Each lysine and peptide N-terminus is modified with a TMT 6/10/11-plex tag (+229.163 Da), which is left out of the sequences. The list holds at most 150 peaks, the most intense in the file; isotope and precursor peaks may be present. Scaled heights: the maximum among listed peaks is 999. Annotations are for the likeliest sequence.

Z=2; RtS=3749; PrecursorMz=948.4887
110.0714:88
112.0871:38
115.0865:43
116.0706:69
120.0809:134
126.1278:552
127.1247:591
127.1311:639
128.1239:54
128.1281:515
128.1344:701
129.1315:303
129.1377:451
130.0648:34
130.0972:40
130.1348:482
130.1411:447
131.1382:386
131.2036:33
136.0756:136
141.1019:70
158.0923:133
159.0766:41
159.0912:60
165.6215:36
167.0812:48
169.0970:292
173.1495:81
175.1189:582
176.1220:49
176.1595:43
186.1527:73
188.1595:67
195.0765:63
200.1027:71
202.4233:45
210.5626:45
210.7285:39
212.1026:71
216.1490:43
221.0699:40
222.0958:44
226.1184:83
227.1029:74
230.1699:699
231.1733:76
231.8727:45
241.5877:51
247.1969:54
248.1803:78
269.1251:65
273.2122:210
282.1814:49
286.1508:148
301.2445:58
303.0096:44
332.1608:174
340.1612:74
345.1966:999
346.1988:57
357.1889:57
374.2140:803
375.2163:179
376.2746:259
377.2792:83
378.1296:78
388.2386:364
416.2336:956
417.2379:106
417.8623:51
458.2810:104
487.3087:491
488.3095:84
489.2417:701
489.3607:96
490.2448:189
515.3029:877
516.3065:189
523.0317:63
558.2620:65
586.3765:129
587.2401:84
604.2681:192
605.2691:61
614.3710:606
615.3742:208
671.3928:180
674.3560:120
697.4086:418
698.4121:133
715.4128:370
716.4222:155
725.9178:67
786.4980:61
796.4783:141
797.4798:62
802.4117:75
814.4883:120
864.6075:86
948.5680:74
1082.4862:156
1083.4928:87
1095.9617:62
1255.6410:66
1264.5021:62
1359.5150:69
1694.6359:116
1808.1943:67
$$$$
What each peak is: 345.1966 = b1; 416.2336 = b2; 515.3029 = b3; 374.2140 = y3; 128.1344 = reporter; 489.2417 = y4; 230.1699 = cleaved tag; 127.1311 = reporter; 614.3710 = b4; 127.1247 = reporter; 175.1189 = y1; 126.1278 = reporter; 128.1281 = reporter; 487.3087 = a3; 130.1348 = reporter; 129.1377 = reporter; 130.1411 = reporter; 697.4086 = b5-18; 131.1382 = reporter; 715.4128 = b5; 388.2386 = a2; 129.1315 = reporter; 169.0970 = internal AP; 615.3742 = b4+i; 604.2681 = y5; 516.3065 = b3+i; 490.2448 = y4+i; 375.2163 = y3+i; 716.4222 = b5+i; 286.1508 = y2-17; 136.0756 = immonium Y; 120.0809 = immonium F; 158.0923 = y1-17; 698.4121 = b5-18+i; 586.3765 = a4; 417.2379 = b2+i; 488.3095 = a3+i; 587.2401 = y5-17; 378.1296 = internal FDD; 231.1733 = cleaved tag+i; 200.1027 = internal AQ; 141.1019 = internal AP-28; 605.2691 = y5+i; 346.1988 = b1+i; 357.1889 = y3-17; 128.1239 = reporter; 176.1220 = y1+i; 112.0871 = immonium R-17
Likeliest peptide: DAVVTAPVYFDDAQR (prob. 99%)
Formula: C82[13C]4H131N20[15N]O27 | Calculated monoisotopic mass: 1894.9628 Da | Bonds covered: 9 of 14 | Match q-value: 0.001 | Protein match: Helicase ATP-binding domain-containing protein (KIW84_052212, A0A9D4WPQ5) | Residues: 15-29 | Taxon: Pisum sativum | Residues the ladder does not order: A6-F10, A13-Q14

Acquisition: Material from Lathyrus oleraceus subsp. oleraceus was analysed. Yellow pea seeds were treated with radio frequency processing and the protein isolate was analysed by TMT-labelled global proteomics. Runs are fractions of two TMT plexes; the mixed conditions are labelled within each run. The digesting enzyme was trypsin. Which instrument and fragmentation? Q Exactive and HCD.